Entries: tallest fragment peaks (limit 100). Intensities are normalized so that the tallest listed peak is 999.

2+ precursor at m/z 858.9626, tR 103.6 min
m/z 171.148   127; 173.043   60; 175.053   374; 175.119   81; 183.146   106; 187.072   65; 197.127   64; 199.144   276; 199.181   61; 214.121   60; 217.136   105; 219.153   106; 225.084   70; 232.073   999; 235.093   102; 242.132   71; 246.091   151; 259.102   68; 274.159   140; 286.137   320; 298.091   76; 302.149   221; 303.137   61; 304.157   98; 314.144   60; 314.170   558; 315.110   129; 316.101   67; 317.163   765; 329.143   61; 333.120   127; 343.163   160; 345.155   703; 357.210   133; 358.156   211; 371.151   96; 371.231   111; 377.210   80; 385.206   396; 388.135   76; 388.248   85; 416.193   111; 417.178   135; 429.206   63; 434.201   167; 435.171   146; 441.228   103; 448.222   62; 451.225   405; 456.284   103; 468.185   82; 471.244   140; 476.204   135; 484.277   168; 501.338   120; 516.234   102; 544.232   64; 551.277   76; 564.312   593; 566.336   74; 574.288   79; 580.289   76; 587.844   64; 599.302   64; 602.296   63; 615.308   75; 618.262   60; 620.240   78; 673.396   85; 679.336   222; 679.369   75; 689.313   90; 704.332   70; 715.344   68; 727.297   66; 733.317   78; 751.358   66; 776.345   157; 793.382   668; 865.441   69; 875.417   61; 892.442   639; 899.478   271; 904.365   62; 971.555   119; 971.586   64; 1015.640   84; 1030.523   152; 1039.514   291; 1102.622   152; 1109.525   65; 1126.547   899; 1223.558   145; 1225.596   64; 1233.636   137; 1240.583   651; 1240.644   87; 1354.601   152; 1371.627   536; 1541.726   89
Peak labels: 388.248 y3, 501.338 y4, 971.586 y8, 1102.622 y9, 1233.636 y10, 199.144 b2, 314.170 b3, 385.206 b4, 484.277 b5, 615.308 b6, 371.231 y3-NH3, 171.148 a2, 357.210 a4, 456.284 a5
Putative IDs:
* VVDAVMMLDELLQLK	0.85
Mods: none
Molecular formula: C76H133N17O23S2
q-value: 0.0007
Neutral mass: 1715.911 Da
Termini: one end was not made by the enzyme
Order not fixed by the main ion series: L8-L11, Q13-K15

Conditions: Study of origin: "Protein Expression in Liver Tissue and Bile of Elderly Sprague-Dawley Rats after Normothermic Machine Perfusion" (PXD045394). Organism: Rattus norvegicus. Recorded for this sample: strain: Sprague-Dawley; material: liver tissue. The digestion used trypsin. Data were collected on impact II.